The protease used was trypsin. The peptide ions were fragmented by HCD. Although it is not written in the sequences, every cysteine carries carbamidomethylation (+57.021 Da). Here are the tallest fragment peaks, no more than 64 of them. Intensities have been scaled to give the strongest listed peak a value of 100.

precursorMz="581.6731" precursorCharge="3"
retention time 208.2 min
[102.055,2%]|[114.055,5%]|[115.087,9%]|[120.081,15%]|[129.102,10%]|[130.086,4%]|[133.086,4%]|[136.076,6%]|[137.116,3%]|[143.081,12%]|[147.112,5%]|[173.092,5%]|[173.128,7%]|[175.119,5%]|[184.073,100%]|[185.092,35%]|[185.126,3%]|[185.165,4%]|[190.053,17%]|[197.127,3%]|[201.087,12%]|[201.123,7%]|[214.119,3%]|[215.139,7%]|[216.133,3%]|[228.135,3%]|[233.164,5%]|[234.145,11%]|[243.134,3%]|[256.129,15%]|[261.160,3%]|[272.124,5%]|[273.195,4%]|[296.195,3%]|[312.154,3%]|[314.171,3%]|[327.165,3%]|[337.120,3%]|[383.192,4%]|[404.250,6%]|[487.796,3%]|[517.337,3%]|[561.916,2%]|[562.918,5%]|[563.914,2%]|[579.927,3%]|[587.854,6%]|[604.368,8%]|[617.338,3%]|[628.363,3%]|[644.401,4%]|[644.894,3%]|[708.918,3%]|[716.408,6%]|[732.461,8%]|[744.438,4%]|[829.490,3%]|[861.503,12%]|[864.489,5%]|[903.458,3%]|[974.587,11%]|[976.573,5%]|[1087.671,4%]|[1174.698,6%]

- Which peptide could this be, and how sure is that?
  [+42.0106]-AAAAELSLLEKSLGLSK (prob. 99%)

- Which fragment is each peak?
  [(102.055, "Imm-E"), (114.055, "b(1)"), (129.102, "y(1)-H2O"), (130.086, "y(1)-NH3"), (147.112, "y(1)"), (185.092, "b(2)"), (214.119, "int(AAA)"), (216.133, "y(2)-H2O"), (228.135, "a(3)"), (234.145, "y(2)"), (256.129, "b(3)"), (272.124, "int(AAE)"), (314.171, "int(AEL)"), (327.165, "b(4)"), (404.250, "y(4)"), (487.796, "y(9)²⁺"), (517.337, "y(5)"), (587.854, "y(11)²⁺"), (604.368, "y(6)"), (644.401, "y(12)²⁺"), (708.918, "y(13)²⁺"), (732.461, "y(7)"), (744.438, "y(14)²⁺"), (861.503, "y(8)"), (864.489, "b(9)-H2O"), (974.587, "y(9)"), (1087.671, "y(10)"), (1174.698, "y(11)")]

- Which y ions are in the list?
  y1, y2, y4, y5, y6, y7, y8, y9, y10, y11, y12, y13 and y14.

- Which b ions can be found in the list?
  b1, b2, b3 and b4.

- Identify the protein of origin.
  Eukaryotic translation elongation factor 1 epsilon-1 (EEF1E1, O43324), residues 2 to 18.

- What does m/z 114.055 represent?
  m/z 114.055 is due to b(1), that is, the first residue (A), charge 1+.